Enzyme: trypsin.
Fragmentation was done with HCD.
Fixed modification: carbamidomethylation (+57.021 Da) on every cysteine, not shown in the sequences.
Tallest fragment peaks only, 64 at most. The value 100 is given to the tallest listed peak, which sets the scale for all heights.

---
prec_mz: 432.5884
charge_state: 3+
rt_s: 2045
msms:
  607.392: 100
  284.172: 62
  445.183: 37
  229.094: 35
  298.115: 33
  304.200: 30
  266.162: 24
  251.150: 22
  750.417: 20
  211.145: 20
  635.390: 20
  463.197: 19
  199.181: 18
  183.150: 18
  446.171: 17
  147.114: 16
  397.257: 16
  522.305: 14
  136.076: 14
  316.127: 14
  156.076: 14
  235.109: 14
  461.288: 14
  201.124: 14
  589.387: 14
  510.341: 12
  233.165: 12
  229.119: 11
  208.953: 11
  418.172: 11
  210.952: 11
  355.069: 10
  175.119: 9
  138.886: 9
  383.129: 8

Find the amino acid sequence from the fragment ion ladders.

From precursor m/z 432.5884 and charge 3+, the neutral mass comes to 1294.743 Da.

y ions: C-terminus first, starting mass water plus a proton (19.018):
y1 147.114: +128.096 = K
y2 284.172: +137.058 = H
y3 397.257: +113.085 = L/I
y4 510.341: +113.084 = L/I
y5 607.392: +97.051 = P
MH+ minus the last y ion: 688.36 = a gap, left open

b series, N-terminal residue first, counted from a proton (1.007):
b2 229.094: +228.087 = possibly M + P, or N + N (order not shown)
b3 316.127: +87.033 = S
b4 463.197: +147.070 = F

From b 463.197, y 607.392 and the neutral mass: 226.17 = perhaps L/I + L/I

Combined: {228.087}SF{226.17}PLLHK. These steps give only the mass of each gap. Any L could be I.

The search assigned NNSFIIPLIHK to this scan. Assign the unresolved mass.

NN accounts for the 228.087 gap (calc. 228.086).
II accounts for the 226.17 gap (calc. 226.168).
The peptide's calculated mass is 1294.740 Da.

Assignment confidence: very strong
Annotation: y1 at 147.11, y2 at 284.17, y3 at 397.26, y4 at 510.34, y5 at 607.39, y5++ at 304.20, b2 at 229.09, b3 at 316.13, b4 at 463.20, y2-H2O at 266.16, b3-H2O at 298.12, b4-H2O at 445.18, b4-NH3 at 446.17, internal-IP-CO at 183.15, internal-IP at 211.15, internal-SF at 235.11, internal-IH at 251.15, internal-PLIH at 461.29